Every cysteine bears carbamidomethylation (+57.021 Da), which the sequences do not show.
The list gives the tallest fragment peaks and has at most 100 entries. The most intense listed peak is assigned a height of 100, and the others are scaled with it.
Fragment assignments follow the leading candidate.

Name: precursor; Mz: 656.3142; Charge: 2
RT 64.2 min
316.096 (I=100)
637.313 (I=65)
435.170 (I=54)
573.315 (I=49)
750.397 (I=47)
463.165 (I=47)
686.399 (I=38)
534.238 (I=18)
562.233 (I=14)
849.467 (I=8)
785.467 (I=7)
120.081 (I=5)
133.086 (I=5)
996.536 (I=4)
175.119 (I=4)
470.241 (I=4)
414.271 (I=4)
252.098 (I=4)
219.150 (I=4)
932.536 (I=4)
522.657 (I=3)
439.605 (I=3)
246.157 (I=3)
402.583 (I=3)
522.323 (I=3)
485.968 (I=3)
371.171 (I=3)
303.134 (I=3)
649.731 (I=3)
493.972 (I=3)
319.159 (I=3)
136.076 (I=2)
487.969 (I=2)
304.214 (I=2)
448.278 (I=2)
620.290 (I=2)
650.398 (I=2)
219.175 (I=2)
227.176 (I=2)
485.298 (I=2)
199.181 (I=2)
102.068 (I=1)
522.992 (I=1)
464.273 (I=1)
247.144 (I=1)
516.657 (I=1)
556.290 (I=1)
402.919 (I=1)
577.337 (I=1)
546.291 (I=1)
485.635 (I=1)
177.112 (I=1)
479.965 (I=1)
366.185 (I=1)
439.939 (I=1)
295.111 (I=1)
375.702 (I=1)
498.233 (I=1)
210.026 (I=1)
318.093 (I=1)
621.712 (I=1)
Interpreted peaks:
m/z 175.119: y1 +R
m/z 246.157: y2 +A
m/z 637.313: y5 +PFM[Oxidation]
m/z 319.159: y5^2
m/z 750.397: y6 +L
m/z 375.702: y6^2
m/z 849.467: y7 +V
m/z 996.536: y8 +F
m/z 316.096: b3 +[Gln->pyro-Glu]-QGM[Oxidation]
m/z 463.165: b4 +F
m/z 562.233: b5 +V
m/z 573.315: y5-64
m/z 620.290: y5-17
m/z 686.399: y6-64
m/z 785.467: y7-64
m/z 932.536: y8-64
m/z 252.098: b3-64
m/z 498.233: b5-64
m/z 435.170: a4
m/z 534.238: a5
m/z 219.150: int. FV-28
m/z 247.144: int. FV
m/z 295.111: int. M[Oxidation]F
m/z 120.081: imm. F
Ranking:
  [Gln->pyro-Glu]-QGM[Oxidation]FVLPFM[Oxidation]AR (99%)
Modified residues: cyclisation to pyroglutamate on the N-terminus, oxidation on M3 and oxidation on M9; Chemical formula: C60H90N14O15S2; Monoisotopic mass: 1310.6152 Da; Precursor error: -1.0 ppm; Matched intensity: 86%; Bond coverage: 6 of 10; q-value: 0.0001; Protein's organism: Synechocystis sp.; Neutral mass: 1310.614 Da

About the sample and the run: The analysed material came from Synechocystis sp. PCC 6803 substr. GT-I. Experimental condition: strain: PCC 6803 substrain GT-I; material: cells; medium: BG-11; setting: turbidostat photobioreactor, artificial day-night light regime, 7% CO2. Proteins were subjected to digestion with trypsin. The measurements used Q Exactive HF as the mass spectrometer and HCD for fragmentation.